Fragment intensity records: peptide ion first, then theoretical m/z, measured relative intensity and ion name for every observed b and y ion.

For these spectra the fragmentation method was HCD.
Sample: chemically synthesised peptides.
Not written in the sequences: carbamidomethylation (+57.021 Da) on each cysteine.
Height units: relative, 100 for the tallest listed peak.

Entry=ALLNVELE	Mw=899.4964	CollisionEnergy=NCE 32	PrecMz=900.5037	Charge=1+
peak, Peak m/z, intensity, annotation
1, 148.060, 16, y1
2, 185.128, 83, b2
3, 261.145, 33, y2
4, 298.213, 58, b3
5, 390.187, 9, y3
6, 412.255, 100, b4
7, 489.255, 10, y4
8, 511.324, 80, b5
9, 640.366, 33, b6
10, 753.451, 7, b7
END

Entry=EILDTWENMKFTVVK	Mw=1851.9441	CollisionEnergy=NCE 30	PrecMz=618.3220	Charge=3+
peak, Peak m/z, intensity, annotation
1, 147.113, 18, y1
2, 243.134, 20, b2
3, 246.181, 19, y2
4, 345.250, 3, y3
5, 446.297, 3, y4
6, 483.776, 3, y8++
7, 548.297, 17, y9++
8, 593.366, 10, y5
9, 641.337, 37, y10++
10, 691.860, 74, y11++
11, 721.461, 7, y6
12, 749.374, 100, y12++
13, 805.916, 66, y13++
14, 852.501, 8, y7
15, 966.544, 18, y8
16, 1095.587, 18, y9
17, 1281.666, 3, y10
END

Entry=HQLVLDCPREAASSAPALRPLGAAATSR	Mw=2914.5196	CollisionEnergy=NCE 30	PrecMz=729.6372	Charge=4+
peak, Peak m/z, intensity, annotation
1, 175.119, 9, y1
2, 266.125, 38, b2
3, 363.199, 1, y3
4, 379.209, 7, b3
5, 422.238, 2, y9++
6, 478.277, 5, b4
7, 591.361, 2, b5
8, 633.331, 2, y7
9, 640.875, 6, y13++
10, 684.043, 5, y21+++
11, 706.388, 7, b6
12, 719.910, 2, y15++
13, 724.044, 2, b20+++
14, 737.387, 48, y22+++
15, 763.426, 4, y16++
16, 775.729, 12, y23+++
17, 798.944, 4, y17++
18, 813.424, 24, y24+++
19, 818.399, 3, b15++
20, 828.104, 2, b24+++
21, 834.463, 5, y18++
22, 843.468, 13, y9
23, 846.447, 41, y25+++
24, 866.419, 2, b7
25, 884.141, 100, y26+++
26, 885.466, 4, b26+++
27, 898.984, 4, y19++
28, 926.828, 59, y27+++
29, 963.472, 1, b8
END

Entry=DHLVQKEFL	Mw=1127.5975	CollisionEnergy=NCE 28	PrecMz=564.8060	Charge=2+
peak, Peak m/z, intensity, annotation
1, 132.102, 7, y1
2, 253.093, 100, b2
3, 279.170, 28, y2
4, 361.203, 1, b6++
5, 366.177, 53, b3
6, 408.213, 3, y3
7, 425.725, 19, b7++
8, 465.246, 21, b4
9, 499.259, 35, b8++
10, 507.293, 16, y8++
11, 536.308, 15, y4
12, 593.304, 16, b5
13, 664.366, 12, y5
14, 721.399, 6, b6
15, 763.435, 23, y6
16, 850.442, 12, b7
17, 876.519, 20, y7
18, 997.510, 3, b8
END

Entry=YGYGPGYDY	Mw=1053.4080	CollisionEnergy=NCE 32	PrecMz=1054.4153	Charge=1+
peak, Peak m/z, intensity, annotation
1, 182.081, 6, y1
2, 221.092, 18, b2
3, 297.108, 28, y2
4, 384.155, 6, b3
5, 441.177, 8, b4
6, 460.171, 13, y3
7, 517.193, 3, y4
8, 538.230, 8, b5
9, 595.251, 11, b6
10, 614.246, 100, y5
11, 671.267, 34, y6
12, 758.314, 3, b7
13, 834.330, 3, y7
14, 873.341, 6, b8
END

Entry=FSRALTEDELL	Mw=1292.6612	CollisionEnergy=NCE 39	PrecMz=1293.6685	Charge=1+
peak, Peak m/z, intensity, annotation
1, 235.108, 22, b2
2, 391.209, 46, b3
3, 462.246, 16, b4
4, 805.420, 14, b7
5, 920.447, 100, b8
6, 1049.490, 17, b9
END

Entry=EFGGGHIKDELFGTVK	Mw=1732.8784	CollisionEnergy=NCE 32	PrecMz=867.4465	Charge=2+
peak, Peak m/z, intensity, annotation
1, 147.113, 93, y1
2, 246.181, 63, y2
3, 347.229, 30, y3
4, 404.250, 67, y4
5, 551.319, 44, y5
6, 585.242, 80, b6
7, 643.859, 14, y11++
8, 664.403, 21, y6
9, 698.326, 100, b7
10, 700.880, 15, y13++
11, 729.391, 32, y14++
12, 793.445, 28, y7
13, 908.472, 38, y8
14, 941.448, 16, b9
15, 1070.490, 20, b10
16, 1149.651, 20, y10
17, 1183.574, 17, b11
END

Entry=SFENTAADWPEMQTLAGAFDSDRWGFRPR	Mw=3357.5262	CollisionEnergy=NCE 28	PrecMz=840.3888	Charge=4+
peak, Peak m/z, intensity, annotation
1, 175.119, 100, y1
2, 235.108, 78, b2
3, 272.172, 25, y2
4, 364.150, 28, b3
5, 487.775, 40, y7++
6, 588.805, 37, y9++
7, 704.346, 19, y18+++
8, 779.711, 39, y20+++
9, 783.882, 46, y13++
10, 818.442, 27, y6
11, 819.400, 91, y14++
12, 875.942, 47, y15++
13, 926.466, 66, y16++
14, 974.543, 32, y7
15, 990.495, 53, y17++
16, 1056.016, 33, y18++
17, 1089.570, 29, y8
18, 1169.063, 67, y20++
END

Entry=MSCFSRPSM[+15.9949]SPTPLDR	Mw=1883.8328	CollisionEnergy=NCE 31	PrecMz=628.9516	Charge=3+
peak, Peak m/z, intensity, annotation
1, 175.119, 18, y1
2, 219.080, 18, b2
3, 250.645, 5, y4++
4, 349.695, 7, y6++
5, 379.110, 6, b3
6, 385.160, 2, b6++
7, 500.283, 28, y4
8, 601.330, 7, y5
9, 636.822, 11, y11++
10, 680.338, 55, y12++
11, 698.383, 25, y6
12, 753.872, 91, y13++
13, 769.312, 2, b6
14, 785.415, 10, y7
15, 833.887, 85, y14++
16, 877.403, 100, y15++
17, 1116.535, 3, y10
18, 1187.464, 3, b10
END

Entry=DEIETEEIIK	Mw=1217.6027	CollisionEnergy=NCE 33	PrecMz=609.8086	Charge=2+
peak, Peak m/z, intensity, annotation
1, 147.113, 60, y1
2, 245.077, 100, b2
3, 260.197, 23, y2
4, 358.161, 10, b3
5, 373.281, 8, y3
6, 502.324, 7, y4
7, 631.366, 7, y5
8, 732.414, 36, y6
9, 861.456, 55, y7
10, 974.540, 23, y8
END